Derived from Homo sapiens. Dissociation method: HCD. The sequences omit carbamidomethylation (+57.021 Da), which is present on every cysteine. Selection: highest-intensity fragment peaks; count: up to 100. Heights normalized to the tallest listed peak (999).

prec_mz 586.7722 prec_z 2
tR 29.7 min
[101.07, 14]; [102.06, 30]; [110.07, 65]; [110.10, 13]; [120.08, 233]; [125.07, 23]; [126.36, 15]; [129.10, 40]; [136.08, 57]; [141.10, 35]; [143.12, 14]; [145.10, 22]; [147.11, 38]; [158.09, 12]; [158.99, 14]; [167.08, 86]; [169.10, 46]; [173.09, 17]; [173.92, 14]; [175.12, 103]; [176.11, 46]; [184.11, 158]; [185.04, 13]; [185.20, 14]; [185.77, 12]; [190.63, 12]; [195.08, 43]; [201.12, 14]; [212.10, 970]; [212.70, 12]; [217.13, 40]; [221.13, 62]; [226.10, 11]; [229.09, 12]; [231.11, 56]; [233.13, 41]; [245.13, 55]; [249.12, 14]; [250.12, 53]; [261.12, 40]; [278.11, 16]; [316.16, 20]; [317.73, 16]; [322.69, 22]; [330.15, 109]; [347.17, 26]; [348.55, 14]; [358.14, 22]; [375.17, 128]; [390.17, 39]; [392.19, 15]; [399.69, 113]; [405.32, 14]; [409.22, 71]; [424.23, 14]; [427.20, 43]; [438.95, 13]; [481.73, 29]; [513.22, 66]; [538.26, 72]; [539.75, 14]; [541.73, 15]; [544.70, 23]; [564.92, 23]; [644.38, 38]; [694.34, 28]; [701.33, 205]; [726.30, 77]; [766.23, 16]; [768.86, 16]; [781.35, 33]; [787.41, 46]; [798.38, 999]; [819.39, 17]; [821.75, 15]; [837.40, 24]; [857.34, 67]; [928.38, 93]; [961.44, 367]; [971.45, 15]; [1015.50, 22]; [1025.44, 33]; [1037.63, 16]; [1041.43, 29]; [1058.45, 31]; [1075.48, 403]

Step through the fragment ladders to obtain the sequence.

The precursor m/z of 586.7722 at charge 2+ translates to a neutral mass of 1171.530 Da.

y series, C-terminal end first, starting from the mass of water plus a proton (19.018):
y1 175.12: +156.10 = R
y3 409.22: +234.10 = a gap that may be A + Y, or F + S, or H + P (this step gives no order)
y4 538.26: +129.04 = E
y5 701.33: +163.07 = Y
y6 798.38: +97.05 = P
y7 961.44: +163.06 = Y
y8 1075.48: +114.04 = N
Remainder from the last y ion to MH+: 97.06 = P

Start at 1.007 (a proton) and follow the b series from the N-terminus:
b2 212.10: +211.09 = a gap that may be N + P (this step gives no order)
b3 375.17: +163.07 = Y

These singly charged ions give only part of the sequence: PNYPYE[234.10]R.

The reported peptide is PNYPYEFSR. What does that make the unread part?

234.10 Da is FS, whose residues add up to 234.100.
Total: 1171.530 Da calculated, 1171.530 Da from the precursor.

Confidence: high
Ion assignments:
* 175.12 = y1 +R
* 409.22 = y3 +FS
* 538.26 = y4 +E
* 701.33 = y5 +Y
* 798.38 = y6 +P
* 399.69 = y6²⁺
* 961.44 = y7 +Y
* 1075.48 = y8 +N
* 212.10 = b2 +PN
* 375.17 = b3 +Y
* 158.09 = y1-NH3
* 245.13 = y2-NH3
* 392.19 = y3-NH3
* 261.12 = y4-NH3²⁺
* 781.35 = y6-NH3
* 1058.45 = y8-NH3
* 195.08 = b2-NH3
* 358.14 = b3-NH3
* 184.11 = a2
* 347.17 = a3
* 250.12 = internal NY-CO
* 278.11 = internal NY
* 390.17 = internal PYE
* 102.06 = imm. E
* 120.08 = imm. F
* 136.08 = imm. Y